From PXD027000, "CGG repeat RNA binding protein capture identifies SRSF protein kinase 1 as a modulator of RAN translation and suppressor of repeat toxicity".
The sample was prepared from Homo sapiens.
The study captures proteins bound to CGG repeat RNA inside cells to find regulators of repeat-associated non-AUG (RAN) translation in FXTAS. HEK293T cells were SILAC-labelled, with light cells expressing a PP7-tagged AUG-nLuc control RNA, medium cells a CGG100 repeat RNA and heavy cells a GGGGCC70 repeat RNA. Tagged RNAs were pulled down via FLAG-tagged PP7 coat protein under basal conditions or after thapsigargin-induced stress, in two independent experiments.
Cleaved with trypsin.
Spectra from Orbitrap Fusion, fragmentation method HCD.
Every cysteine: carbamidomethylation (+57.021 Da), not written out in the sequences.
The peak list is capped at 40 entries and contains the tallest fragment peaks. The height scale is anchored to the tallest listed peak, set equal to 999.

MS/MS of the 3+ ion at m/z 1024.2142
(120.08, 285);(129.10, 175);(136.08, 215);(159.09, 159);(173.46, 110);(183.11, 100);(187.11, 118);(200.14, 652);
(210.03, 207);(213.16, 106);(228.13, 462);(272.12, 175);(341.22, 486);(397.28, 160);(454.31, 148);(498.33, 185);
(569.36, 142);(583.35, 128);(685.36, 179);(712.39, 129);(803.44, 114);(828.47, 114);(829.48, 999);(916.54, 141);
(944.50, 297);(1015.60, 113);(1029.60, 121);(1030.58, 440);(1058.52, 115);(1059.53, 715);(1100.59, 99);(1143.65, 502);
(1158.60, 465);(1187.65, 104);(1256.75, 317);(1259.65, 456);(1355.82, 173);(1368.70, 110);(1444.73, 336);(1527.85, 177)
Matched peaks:
y3	397.28
y4	498.33
y5	569.36
y7	829.48
y8	944.50
y9	1059.53
y10	1158.60
y11	1259.65
y13	1444.73
b2	228.13
b3	341.22
b4	454.31
b5	583.35
b6	712.39
b9	1030.58
b10	1143.65
b11	1256.75
b12	1355.82
b14	1527.85
y12-H2O++	685.36
a2	200.14
int LV	213.16
int VGD	272.12
Imm-F	120.08
Imm-Y	136.08
Best hit: NIILEEGK(+4)EILVGDVGQTVDDPYATFVK(+4) (prob. 99%)
Mods: a SILAC label on K8 and a SILAC label on K28
Calculated mass: 3069.6362 Da
Error: -5.0 ppm
From protein: Cofilin-1 (CFL1, P23528)
Order taken from the database: N1-I2, G7-E9, G13-D14, G16-Q17, P22-Y23, F26-K28